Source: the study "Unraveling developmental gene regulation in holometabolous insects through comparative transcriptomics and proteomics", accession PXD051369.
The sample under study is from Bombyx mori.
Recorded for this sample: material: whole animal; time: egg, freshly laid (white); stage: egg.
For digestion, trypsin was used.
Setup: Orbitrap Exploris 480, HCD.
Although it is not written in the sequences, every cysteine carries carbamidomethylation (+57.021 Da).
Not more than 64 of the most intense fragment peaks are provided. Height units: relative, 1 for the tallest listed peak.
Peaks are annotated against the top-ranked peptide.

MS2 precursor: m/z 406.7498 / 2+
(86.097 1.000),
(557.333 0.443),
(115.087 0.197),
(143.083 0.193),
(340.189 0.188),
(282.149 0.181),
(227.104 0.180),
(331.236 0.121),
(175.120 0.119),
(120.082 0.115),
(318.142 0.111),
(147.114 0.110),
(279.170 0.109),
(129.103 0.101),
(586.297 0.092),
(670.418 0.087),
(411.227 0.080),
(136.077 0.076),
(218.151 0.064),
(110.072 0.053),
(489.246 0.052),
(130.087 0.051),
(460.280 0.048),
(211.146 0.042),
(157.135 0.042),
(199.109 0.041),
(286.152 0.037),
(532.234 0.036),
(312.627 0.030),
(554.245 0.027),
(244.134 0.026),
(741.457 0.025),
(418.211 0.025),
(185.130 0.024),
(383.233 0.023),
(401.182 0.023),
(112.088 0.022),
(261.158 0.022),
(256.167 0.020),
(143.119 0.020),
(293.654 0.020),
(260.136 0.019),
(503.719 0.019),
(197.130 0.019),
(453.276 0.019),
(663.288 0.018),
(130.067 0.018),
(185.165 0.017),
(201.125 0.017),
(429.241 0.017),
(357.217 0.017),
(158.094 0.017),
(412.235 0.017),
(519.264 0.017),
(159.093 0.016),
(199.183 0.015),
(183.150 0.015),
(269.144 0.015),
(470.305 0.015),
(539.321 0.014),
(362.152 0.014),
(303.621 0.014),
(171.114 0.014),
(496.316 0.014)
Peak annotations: 86.10 -> imm L/I, 557.33 -> y(5), 115.09 -> a(2), 143.08 -> b(2), 340.19 -> internal-LPE, 227.10 -> internal-PE, 331.24 -> y(3), 147.11 -> y(1), 279.17 -> y(5)^2+, 129.10 -> y(1)-H2O, 670.42 -> y(6), 411.23 -> internal-ALPE, 218.15 -> y(2), 130.09 -> y(1)-NH3, 460.28 -> y(4), 211.15 -> internal-LP, 157.14 -> internal-AL-CO, 199.11 -> internal-PE-CO, 741.46 -> y(7), 185.13 -> internal-AL, 256.17 -> b(3), 453.28 -> internal-LPEL, 201.13 -> y(2)-NH3, 183.15 -> internal-LP-CO, 539.32 -> y(5)-H2O
Assignment: AALPELAK, near certain, 99%
Calculated monoisotopic mass: 811.4804 Da | Precursor error: +5.8 ppm | Bonds covered: 7 of 7 | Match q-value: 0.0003 | Protein match: Malate dehydrogenase (A0A8R2AS55) | Protein positions: 323-330 | Protein's organism: Bombyx mori | Neutral mass: 811.485 Da